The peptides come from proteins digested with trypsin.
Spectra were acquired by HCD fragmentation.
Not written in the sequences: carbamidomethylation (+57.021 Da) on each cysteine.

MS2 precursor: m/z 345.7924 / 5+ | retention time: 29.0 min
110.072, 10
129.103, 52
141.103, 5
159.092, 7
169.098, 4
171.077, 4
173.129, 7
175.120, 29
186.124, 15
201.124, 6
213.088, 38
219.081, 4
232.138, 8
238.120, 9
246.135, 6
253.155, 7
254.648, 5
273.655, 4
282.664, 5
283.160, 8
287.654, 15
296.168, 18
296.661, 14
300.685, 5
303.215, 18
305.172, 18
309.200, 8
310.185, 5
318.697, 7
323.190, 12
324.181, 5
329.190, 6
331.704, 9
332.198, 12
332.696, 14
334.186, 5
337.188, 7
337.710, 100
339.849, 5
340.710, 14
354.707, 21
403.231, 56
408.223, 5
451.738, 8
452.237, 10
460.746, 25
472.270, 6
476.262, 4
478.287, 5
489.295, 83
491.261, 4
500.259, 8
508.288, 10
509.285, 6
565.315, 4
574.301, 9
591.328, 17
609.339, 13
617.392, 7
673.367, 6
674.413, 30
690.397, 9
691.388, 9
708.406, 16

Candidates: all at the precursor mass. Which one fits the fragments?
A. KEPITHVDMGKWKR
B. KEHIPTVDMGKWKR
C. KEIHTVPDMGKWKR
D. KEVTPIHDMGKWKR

Select C (KEIHTVPDMGKWKR). Number of matched b and y ions: 9 for A, 11 for B, 17 for C and 9 for D.

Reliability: confident, 99%
Matched peaks:
imm(H): 110.072
imm(W): 159.092
int TV-CO: 173.129
y1: 175.120
int GK: 186.124
int TV: 201.124
int PD: 213.088
b4-NH3²⁺: 246.135
b4²⁺: 254.648
b5-H2O²⁺: 296.168
b5-NH3²⁺: 296.661
y4-NH3²⁺: 300.685
y2: 303.215
b5²⁺: 305.172
y4²⁺: 309.200
y5²⁺: 337.710
y8³⁺: 339.849
b6²⁺: 354.707
b7²⁺: 403.231
b8-H2O²⁺: 451.738
y11³⁺: 452.237
b8²⁺: 460.746
y3-NH3: 472.270
y3: 489.295
b4-NH3: 491.261
b4: 508.288
b5-H2O: 591.328
b5: 609.339
y4: 617.392
y5: 674.413
b6-H2O: 690.397
b6: 708.406